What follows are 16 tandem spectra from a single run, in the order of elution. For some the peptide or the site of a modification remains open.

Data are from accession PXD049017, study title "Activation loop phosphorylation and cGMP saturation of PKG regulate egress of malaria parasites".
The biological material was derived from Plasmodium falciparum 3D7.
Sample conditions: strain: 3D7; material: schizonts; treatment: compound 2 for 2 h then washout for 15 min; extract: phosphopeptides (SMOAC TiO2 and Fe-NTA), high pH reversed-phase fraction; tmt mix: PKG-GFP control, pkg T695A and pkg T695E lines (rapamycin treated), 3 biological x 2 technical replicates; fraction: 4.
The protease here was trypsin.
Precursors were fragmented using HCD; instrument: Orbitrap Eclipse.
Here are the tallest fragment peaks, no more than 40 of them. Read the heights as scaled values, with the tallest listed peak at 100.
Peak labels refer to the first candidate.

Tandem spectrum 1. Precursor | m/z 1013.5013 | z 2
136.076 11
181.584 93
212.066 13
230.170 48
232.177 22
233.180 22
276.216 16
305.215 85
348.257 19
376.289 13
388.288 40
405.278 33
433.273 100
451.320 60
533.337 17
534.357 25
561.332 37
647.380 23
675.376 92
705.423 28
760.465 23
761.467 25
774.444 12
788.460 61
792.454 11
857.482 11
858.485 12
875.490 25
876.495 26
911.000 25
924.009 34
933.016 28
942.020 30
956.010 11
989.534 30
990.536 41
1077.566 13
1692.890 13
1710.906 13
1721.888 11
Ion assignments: 451.320 is y1 +K(tmtpro), 433.273 is b1 +(tmtpro)-Q, 561.332 is b2 +Q, 675.376 is b3 +N, 788.460 is b4 +I, 875.490 is b5 +S, 989.534 is b6 +N, 534.357 is y2-CH4SO, 705.423 is y4-CH4SO, 857.482 is b5-H2O, 405.278 is a1, 533.337 is a2, 647.380 is a3, 760.465 is a4, 305.215 is tag ion, 858.485 is b5-H2O 13C, 876.495 is b5 13C
Ranking:
1. (tmtpro)-QQNISNTS(ph)GNM(ox)K(tmtpro) [0.70]
2. (tmtpro)-QQNISNT(ph)SGNM(ox)K(tmtpro) [0.30]
Protein's organism: Plasmodium falciparum

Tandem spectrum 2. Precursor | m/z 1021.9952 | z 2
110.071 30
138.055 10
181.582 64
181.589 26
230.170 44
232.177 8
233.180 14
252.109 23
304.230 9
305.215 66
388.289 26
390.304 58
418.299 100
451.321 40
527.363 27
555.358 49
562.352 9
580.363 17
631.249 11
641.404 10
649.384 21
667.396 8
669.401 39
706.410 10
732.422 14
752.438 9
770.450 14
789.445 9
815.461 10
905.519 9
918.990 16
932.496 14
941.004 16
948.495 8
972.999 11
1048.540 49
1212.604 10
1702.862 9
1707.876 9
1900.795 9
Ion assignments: 451.321 is y1 +K(tmtpro), 580.363 is y2 +E, 667.396 is y3 +S, 418.299 is b1 +(tmtpro)-I, 555.358 is b2 +H, 669.401 is b3 +N, 770.450 is b4 +T, 1048.540 is b6 +YD, 562.352 is y2-H2O, 649.384 is y3-H2O, 752.438 is b4-H2O, 390.304 is a1, 527.363 is a2, 641.404 is a3, 972.999 is parent-H3PO4^2, 252.109 is int HN, 110.071 is H immonium, 305.215 is tag ion
Ranking:
1. (tmtpro)-IHNTYDM(ox)T(ph)SEK(tmtpro) [0.55]
2. (tmtpro)-IHNTYDM(ox)TS(ph)EK(tmtpro) [0.40]
Protein's organism: Plasmodium falciparum

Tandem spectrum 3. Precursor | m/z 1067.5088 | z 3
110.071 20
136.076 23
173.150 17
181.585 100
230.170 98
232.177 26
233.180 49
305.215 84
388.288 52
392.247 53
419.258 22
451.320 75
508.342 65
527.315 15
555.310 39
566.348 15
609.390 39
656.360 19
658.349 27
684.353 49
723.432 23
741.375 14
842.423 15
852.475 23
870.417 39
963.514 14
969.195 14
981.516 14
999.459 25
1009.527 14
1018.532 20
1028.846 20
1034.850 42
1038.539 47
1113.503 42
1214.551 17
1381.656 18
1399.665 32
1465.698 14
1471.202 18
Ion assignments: 451.320 is y1 +K(tmtpro), 508.342 is y2 +G, 609.390 is y3 +T, 723.432 is y4 +N, 852.475 is y5 +E, 981.516 is y6 +E, 1038.539 is y7 +G, 392.247 is b1 +(tmtpro)-S, 555.310 is b2 +Y, 684.353 is b3 +E, 741.375 is b4 +G, 870.417 is b5 +E, 999.459 is b6 +E, 1113.503 is b7 +N, 1214.551 is b8 +T, 963.514 is y6-H2O, 1399.665 is y10-H3PO4, 527.315 is a2, 656.360 is a3, 842.423 is a5, 1034.850 is parent-H3PO4^3, 136.076 is Y immonium, 305.215 is tag ion
Ranking:
1. (tmtpro)-SYEGEENTGK(tmtpro)S(ph)YEGEENTGK(tmtpro) [0.95]
Formula: C114[13C]21H210N27[15N]6O53P | Protein's organism: Plasmodium falciparum | Residues the ladder does not order: G9-E13

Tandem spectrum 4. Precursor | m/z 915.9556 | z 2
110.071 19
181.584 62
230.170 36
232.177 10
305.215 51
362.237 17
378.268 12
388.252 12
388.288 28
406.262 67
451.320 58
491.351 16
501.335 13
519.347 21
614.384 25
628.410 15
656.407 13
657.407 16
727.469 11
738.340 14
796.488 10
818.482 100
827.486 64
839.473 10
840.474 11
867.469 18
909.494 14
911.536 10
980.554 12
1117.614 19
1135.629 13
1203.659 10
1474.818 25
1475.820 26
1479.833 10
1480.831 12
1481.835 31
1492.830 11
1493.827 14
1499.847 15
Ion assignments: 451.320 is y1 +K(tmtpro), 614.384 is y2 +Y, 727.469 is y3 +I, 406.262 is b1 +(tmtpro)-T, 519.347 is b2 +I, 656.407 is b3 +H, 796.488 is y4-H3PO4, 501.335 is b2-H2O, 839.473 is b5-H3PO4, 378.268 is a1, 491.351 is a2, 628.410 is a3, 110.071 is H immonium, 305.215 is tag ion
Ranking:
1. (tmtpro)-TIHS(ph)NS(ph)IYK(tmtpro) [0.99]
Formula: C63[13C]14H127N15[15N]4O27P2 | Protein's organism: Plasmodium falciparum | Residues the ladder does not order: S4-S6

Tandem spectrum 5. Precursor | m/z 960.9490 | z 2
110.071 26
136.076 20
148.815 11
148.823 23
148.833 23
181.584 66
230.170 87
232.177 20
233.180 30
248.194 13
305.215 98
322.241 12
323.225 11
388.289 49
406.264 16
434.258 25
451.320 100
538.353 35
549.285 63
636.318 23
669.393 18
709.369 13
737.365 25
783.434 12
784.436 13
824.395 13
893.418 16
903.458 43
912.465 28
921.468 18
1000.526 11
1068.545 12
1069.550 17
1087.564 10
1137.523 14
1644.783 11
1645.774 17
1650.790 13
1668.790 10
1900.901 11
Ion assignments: 451.320 is y1 +K(tmtpro), 538.353 is y2 +S, 669.393 is y3 +M, 783.434 is y4 +N, 434.258 is b1 +(tmtpro)-E, 549.285 is b2 +D, 636.318 is b3 +S, 737.365 is b4 +T, 824.395 is b5 +S, 893.418 is b6-H3PO4, 406.264 is a1, 709.369 is a4, 305.215 is tag ion
Ranking:
1. (tmtpro)-EDSTSS(ph)FNMSK(tmtpro) [0.90]
2. (tmtpro)-EDSTS(ph)SFNMSK(tmtpro) [0.10]
Formula: C65[13C]14H128N15[15N]4O31PS | Protein's organism: Plasmodium falciparum | Residues the ladder does not order: S6-F7

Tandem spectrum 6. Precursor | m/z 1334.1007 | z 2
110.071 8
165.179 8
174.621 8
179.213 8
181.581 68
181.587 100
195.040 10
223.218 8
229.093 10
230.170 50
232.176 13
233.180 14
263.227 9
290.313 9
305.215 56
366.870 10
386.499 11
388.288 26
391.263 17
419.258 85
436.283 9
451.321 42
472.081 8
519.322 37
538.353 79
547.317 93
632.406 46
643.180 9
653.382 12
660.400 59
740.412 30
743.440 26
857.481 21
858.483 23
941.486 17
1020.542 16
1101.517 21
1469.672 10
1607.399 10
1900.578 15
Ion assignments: 451.321 is y1 +K(tmtpro), 538.353 is y2 +S, 653.382 is y3 +D, 740.412 is y4 +S, 941.486 is y6 +SN, 1101.517 is y7 +C(cam), 419.258 is b1 +(tmtpro)-N, 547.317 is b2 +Q, 660.400 is b3 +I, 743.440 is b4-CH4SO, 857.481 is b5-CH4SO, 1020.542 is b6-CH4SO, 391.263 is a1, 519.322 is a2, 632.406 is a3, 305.215 is tag ion, 858.483 is b5-CH4SO 13C
Ranking:
1. (tmtpro)-NQIM(ox)NYS(ph)SDIC(cam)SNSDSK(tmtpro) [0.45]
2. (tmtpro)-NQIM(ox)NYSS(ph)DIC(cam)SNSDSK(tmtpro) [0.40]
3. (tmtpro)-NQIM(ox)NY(ph)SSDIC(cam)SNSDSK(tmtpro) [0.15]
Protein's organism: Plasmodium falciparum

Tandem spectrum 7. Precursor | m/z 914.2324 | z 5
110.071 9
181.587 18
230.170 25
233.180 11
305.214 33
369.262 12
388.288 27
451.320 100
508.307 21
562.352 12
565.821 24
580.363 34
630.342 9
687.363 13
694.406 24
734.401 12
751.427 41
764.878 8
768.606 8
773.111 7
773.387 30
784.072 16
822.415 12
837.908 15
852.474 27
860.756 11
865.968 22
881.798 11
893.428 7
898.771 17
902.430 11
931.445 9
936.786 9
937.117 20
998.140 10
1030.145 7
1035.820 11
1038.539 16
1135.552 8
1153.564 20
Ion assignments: 451.320 is y1 +K(tmtpro), 580.363 is y2 +E, 694.406 is y3 +N, 751.427 is y4 +G, 852.474 is y5 +T, 1038.539 is y7 +GE, 369.262 is b1^2 +(tmtpro)-K(tmtpro), 508.307 is b3^2 +YD, 565.821 is b4^2 +D, 630.342 is b5^2 +E, 687.363 is b6^2 +N, 773.387 is b8^2 +GD, 837.908 is b9^2 +E, 902.430 is b10^2 +E, 784.072 is b12^3 +NK(tmtpro), 822.415 is b13^3 +D, 860.756 is b14^3 +D, 898.771 is b15^3 +N, 936.786 is b16^3 +N, 562.352 is y2-H2O, 734.401 is y4-NH3, 1135.552 is y8-NH3, 764.878 is b8-NH3^2, 893.428 is b10-H2O^2, 305.214 is tag ion, 937.117 is b16^3 13C
Ranking:
1. (tmtpro)-K(tmtpro)YDDENGDEENK(tmtpro)DDNNS(ph)NNIVNGETGNEK(tmtpro) [0.99]
Formula: C160[13C]28H297N44[15N]8O76P | Protein's organism: Plasmodium falciparum | Residues the ladder does not order: Y2-D3, G7-D8, N11-K12, S17-N22, G23-E24

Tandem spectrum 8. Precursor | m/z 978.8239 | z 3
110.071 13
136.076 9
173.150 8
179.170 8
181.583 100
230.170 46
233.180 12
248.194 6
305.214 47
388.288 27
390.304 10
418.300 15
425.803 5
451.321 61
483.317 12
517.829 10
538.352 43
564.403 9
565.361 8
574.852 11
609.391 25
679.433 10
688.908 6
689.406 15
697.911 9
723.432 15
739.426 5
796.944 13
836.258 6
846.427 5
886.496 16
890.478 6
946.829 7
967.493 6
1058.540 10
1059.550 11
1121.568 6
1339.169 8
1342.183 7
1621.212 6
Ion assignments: 451.321 is y1 +K(tmtpro), 538.352 is y2 +S, 609.391 is y3 +A, 723.432 is y4 +N, 886.496 is y5 +Y, 1058.540 is y7 +GD, 418.300 is b1 +(tmtpro)-L, 425.803 is b2^2 +K(tmtpro), 483.317 is b3^2 +D, 517.829 is b4-H3PO4^2, 574.852 is b5-H3PO4^2, 688.908 is b7-H3PO4^2, 739.426 is b8-H3PO4^2, 796.944 is b9-H3PO4^2, 390.304 is a1, 136.076 is Y immonium, 305.214 is tag ion, 1059.550 is y7 13C
Ranking:
1. (tmtpro)-LK(tmtpro)DS(ph)NIDTDADGDYNASK(tmtpro) [0.99]
Formula: C103[13C]21H200N25[15N]6O47P | Protein's organism: Plasmodium falciparum | Residues the ladder does not order: S4-D11, G12-D13

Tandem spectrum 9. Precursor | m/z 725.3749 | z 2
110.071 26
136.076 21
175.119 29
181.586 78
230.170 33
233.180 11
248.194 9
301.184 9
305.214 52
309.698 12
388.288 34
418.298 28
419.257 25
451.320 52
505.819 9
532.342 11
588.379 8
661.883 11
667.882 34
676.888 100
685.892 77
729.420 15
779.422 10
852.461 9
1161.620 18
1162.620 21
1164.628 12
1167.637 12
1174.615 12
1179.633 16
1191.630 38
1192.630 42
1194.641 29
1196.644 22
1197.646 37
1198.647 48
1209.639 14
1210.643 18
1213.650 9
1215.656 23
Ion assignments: 175.119 is y1 +R, 418.298 is b1 +(tmtpro)-L, 136.076 is Y immonium, 305.214 is tag ion
Ranking:
1. (tmtpro)-LS(ph)SYNINVR [0.35]
2. (tmtpro)-LSS(ph)YNINVR [0.30]
3. (tmtpro)-LSSY(ph)NINVR [0.20]
Protein's organism: Plasmodium falciparum

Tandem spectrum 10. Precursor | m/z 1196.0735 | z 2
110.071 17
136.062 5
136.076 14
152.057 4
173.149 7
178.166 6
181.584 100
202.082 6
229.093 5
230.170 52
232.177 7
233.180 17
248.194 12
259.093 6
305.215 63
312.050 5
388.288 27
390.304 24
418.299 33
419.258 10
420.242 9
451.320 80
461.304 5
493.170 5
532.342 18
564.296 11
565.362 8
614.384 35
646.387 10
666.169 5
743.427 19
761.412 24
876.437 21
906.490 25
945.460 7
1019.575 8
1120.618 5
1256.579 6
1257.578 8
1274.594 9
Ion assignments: 451.320 is y1 +K(tmtpro), 614.384 is y2 +Y, 743.427 is y3 +E, 906.490 is y4 +Y, 1019.575 is y5 +I, 1120.618 is y6 +T, 418.299 is b1 +(tmtpro)-L, 532.342 is b2 +N, 646.387 is b3 +N, 761.412 is b4 +D, 876.437 is b5 +D, 945.460 is b6-H3PO4, 1274.594 is b9-H3PO4, 390.304 is a1, 229.093 is int NN, 136.076 is Y immonium, 305.215 is tag ion
Ranking:
1. (tmtpro)-LNNDDS(ph)NNTIYEYK(tmtpro) [0.95]
Formula: C88[13C]14H158N21[15N]4O38P | Protein's organism: Plasmodium falciparum | Residues the ladder does not order: S6-N8

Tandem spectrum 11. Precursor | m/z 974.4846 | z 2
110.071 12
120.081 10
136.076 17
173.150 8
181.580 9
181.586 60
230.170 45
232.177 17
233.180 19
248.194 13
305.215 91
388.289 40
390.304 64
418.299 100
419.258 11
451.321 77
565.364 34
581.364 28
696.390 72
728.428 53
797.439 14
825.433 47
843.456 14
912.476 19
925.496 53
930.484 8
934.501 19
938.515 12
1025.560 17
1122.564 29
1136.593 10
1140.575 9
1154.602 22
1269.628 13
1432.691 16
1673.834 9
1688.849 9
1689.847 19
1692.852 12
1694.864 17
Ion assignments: 451.321 is y1 +K(tmtpro), 565.364 is y2 +N, 728.428 is y3 +Y, 843.456 is y4 +D, 418.299 is b1 +(tmtpro)-I, 581.364 is b2 +Y, 696.390 is b3 +D, 825.433 is b4 +E, 938.515 is b5 +L, 912.476 is y5-H3PO4, 1025.560 is y6-H3PO4, 1154.602 is y7-H3PO4, 1269.628 is y8-H3PO4, 1432.691 is y9-H3PO4, 1122.564 is b7-H3PO4, 390.304 is a1, 797.439 is a4, 925.496 is parent-H3PO4^2, 136.076 is Y immonium, 305.215 is tag ion
Ranking:
1. (tmtpro)-IYDELS(ph)DYNK(tmtpro) [0.99]
Formula: C72[13C]14H133N14[15N]4O30P | Protein's organism: Plasmodium falciparum | Residues the ladder does not order: none

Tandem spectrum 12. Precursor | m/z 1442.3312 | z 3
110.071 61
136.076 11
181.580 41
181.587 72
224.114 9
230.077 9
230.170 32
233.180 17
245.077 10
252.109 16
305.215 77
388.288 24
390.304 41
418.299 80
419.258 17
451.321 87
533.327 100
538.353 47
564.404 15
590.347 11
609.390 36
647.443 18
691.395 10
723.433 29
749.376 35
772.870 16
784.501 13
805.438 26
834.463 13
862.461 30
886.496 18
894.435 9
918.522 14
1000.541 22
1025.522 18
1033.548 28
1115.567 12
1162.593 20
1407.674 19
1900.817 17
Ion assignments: 451.321 is y1 +K(tmtpro), 564.404 is y2 +L, 419.258 is b1 +(tmtpro)-N, 749.376 is b4 +ESN, 862.461 is b5 +I, 1025.522 is b6 +Y, 647.443 is y3-CH4SO, 784.501 is y4-CH4SO, 834.463 is a5, 110.071 is H immonium, 136.076 is Y immonium, 305.215 is tag ion
Ranking:
1. (tmtpro)-NESNIYENTDNTLSGISNEGEEYIY(ph)ENHM(ox)LK(tmtpro) [0.15]
2. (tmtpro)-NESNIYENTDNTLS(ph)GISNEGEEYIYENHM(ox)LK(tmtpro) [0.10]
3. (tmtpro)-NESNIYENTDNTLSGIS(ph)NEGEEYIYENHM(ox)LK(tmtpro) [0.10]
4. (tmtpro)-NESNIYENT(ph)DNTLSGISNEGEEYIYENHM(ox)LK(tmtpro) [0.10]
5. other [0.55]

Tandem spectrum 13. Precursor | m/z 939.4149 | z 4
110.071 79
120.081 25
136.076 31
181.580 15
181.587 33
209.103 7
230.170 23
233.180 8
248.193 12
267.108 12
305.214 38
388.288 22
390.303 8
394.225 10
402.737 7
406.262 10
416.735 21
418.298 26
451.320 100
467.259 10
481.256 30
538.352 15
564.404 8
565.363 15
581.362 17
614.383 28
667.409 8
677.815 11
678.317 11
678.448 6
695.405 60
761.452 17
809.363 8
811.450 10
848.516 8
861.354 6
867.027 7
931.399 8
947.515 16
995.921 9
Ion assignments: 451.320 is y1 +K(tmtpro), 614.383 is y2 +Y, 761.452 is y3 +F, 947.515 is y5 +GE, 418.298 is b1 +(tmtpro)-I, 581.362 is b2 +Y, 695.405 is b3 +N, 416.735 is b4^2 +H, 481.256 is b5^2 +E, 677.815 is b8^2 +YDD, 390.303 is a1, 667.409 is a3, 209.103 is int HA, 267.108 is int HE, 110.071 is H immonium, 120.081 is F immonium, 136.076 is Y immonium, 305.214 is tag ion, 678.317 is b8^2 13C
Ranking:
1. (tmtpro)-IYNHEYDDFDEDEHAS(ph)TNDLGEFYK(tmtpro) [0.60]
2. (tmtpro)-IYNHEYDDFDEDEHAST(ph)NDLGEFYK(tmtpro) [0.25]
3. other [0.15]
Protein's organism: Plasmodium falciparum

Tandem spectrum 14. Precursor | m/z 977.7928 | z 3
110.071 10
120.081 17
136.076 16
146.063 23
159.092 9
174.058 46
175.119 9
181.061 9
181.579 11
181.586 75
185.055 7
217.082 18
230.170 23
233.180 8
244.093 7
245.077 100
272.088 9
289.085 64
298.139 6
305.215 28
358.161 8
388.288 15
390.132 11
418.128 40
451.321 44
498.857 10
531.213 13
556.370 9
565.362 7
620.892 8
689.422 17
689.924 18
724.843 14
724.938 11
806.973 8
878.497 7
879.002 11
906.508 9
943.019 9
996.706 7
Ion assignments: 451.321 is y1 +K(tmtpro), 996.706 is y3 +LK(tmtpro), 498.857 is y3^2, 556.370 is y4^2 +D, 620.892 is y5^2 +E, 689.422 is y6^2 +H, 724.938 is y7^2 +A, 878.497 is y10^2 +GSY, 943.019 is y11^2 +E, 174.058 is b1 +(ac)-M, 289.085 is b2 +D, 418.128 is b3 +E, 531.213 is b4 +L, 146.063 is a1, 390.132 is a3, 217.082 is int DE-CO, 245.077 is int DE, 358.161 is int DEL, 110.071 is H immonium, 120.081 is F immonium, 136.076 is Y immonium, 305.215 is tag ion, 689.924 is y6^2 13C, 879.002 is y10^2 13C
Ranking:
1. (ac)-MDELDSS(ph)FEGSYAHEDLK(tmtpro)K(tmtpro) [0.55]
2. (ac)-MDELDS(ph)SFEGSYAHEDLK(tmtpro)K(tmtpro) [0.45]
Protein's organism: Plasmodium falciparum

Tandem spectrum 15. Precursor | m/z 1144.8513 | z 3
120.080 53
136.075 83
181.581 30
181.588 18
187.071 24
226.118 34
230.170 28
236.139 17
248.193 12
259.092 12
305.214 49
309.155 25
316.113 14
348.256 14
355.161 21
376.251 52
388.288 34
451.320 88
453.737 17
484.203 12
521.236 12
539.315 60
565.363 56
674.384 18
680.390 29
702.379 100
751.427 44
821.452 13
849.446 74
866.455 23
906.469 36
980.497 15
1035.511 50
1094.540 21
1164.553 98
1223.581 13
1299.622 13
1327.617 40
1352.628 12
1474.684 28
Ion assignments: 451.320 is y1 +K(tmtpro), 565.363 is y2 +N, 680.390 is y3 +D, 751.427 is y4 +A, 866.455 is y5 +D, 980.497 is y6 +N, 1094.540 is y7 +N, 1223.581 is y8 +E, 1352.628 is y9 +E, 376.251 is b1 +(tmtpro)-A, 539.315 is b2 +Y, 702.379 is b3 +Y, 849.446 is b4 +F, 906.469 is b5 +G, 1035.511 is b6 +E, 1164.553 is b7 +E, 1327.617 is b8 +Y, 1474.684 is b9 +F, 348.256 is a1, 674.384 is a3, 821.452 is a4, 1299.622 is a8, 187.071 is int GE, 226.118 is int PQ, 259.092 is int EE, 316.113 is int GEE, 355.161 is int PQE, 484.203 is int PQEE, 120.080 is F immonium, 136.075 is Y immonium, 305.214 is tag ion
Ranking:
1. (tmtpro)-AYYFGEEYFVTT(ph)PQEENNDADNK(tmtpro) [0.80]
2. (tmtpro)-AYYFGEEYFVT(ph)TPQEENNDADNK(tmtpro) [0.20]
Protein's organism: Plasmodium falciparum

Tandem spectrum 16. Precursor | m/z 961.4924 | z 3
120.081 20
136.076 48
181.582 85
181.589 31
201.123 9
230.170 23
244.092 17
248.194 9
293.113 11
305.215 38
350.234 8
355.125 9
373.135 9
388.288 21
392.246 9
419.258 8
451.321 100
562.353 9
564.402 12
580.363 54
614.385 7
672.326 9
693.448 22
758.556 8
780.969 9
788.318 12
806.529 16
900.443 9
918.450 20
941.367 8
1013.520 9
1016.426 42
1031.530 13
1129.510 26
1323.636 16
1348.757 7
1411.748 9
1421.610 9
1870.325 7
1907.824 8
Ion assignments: 451.321 is y1 +K(tmtpro), 580.363 is y2 +E, 693.448 is y3 +L, 806.529 is y4 +L, 1348.757 is y9, 392.246 is b1 +(tmtpro)-S, 788.318 is b4 +S(ph)ND, 1016.426 is b6 +LD, 1129.510 is b7 +I, 1421.610 is b9 +YE, 562.353 is y2-H2O, 918.450 is b6-H3PO4, 1031.530 is b7-H3PO4, 1323.636 is b9-H3PO4, 244.092 is int NE, 293.113 is int YE, 355.125 is int NEE-H2O, 373.135 is int NEE, 136.076 is Y immonium, 305.215 is tag ion
Ranking:
1. (tmtpro)-SS(ph)NDLDIYEIGLNEELLEK(tmtpro) [0.98]
Formula: C111[13C]14H203N24[15N]4O46P | Protein's organism: Plasmodium falciparum | Residues the ladder does not order: S2-D4, L5-D6, Y8-E9, G11-E15